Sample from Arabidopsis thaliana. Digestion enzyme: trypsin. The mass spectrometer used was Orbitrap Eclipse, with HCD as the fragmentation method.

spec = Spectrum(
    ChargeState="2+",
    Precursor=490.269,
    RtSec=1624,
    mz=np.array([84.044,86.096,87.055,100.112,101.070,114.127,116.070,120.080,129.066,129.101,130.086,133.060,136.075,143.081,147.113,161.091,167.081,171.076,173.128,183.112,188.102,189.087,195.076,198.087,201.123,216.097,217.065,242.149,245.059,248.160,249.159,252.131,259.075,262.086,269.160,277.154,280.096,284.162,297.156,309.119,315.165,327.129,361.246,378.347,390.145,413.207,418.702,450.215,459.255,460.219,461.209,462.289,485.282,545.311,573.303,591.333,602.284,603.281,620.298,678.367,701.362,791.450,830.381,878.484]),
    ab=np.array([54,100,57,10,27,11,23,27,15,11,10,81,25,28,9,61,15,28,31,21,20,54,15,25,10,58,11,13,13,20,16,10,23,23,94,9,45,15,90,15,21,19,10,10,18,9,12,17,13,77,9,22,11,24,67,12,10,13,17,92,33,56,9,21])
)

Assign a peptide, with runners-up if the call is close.
TSLSETLTK
Estimated probability: 99%

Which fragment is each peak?
147.11	y1 +K
248.16	y2 +T
361.25	y3 +L
462.29	y4 +T
591.33	y5 +E
678.37	y6 +S
791.45	y7 +L
878.48	y8 +S
189.09	b2 +TS
129.10	y1-H2O
130.09	y1-NH3
171.08	b2-H2O
284.16	b3-H2O
161.09	a2
84.04	imm E-H2O
86.10	imm L/I

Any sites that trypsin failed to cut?
It has none.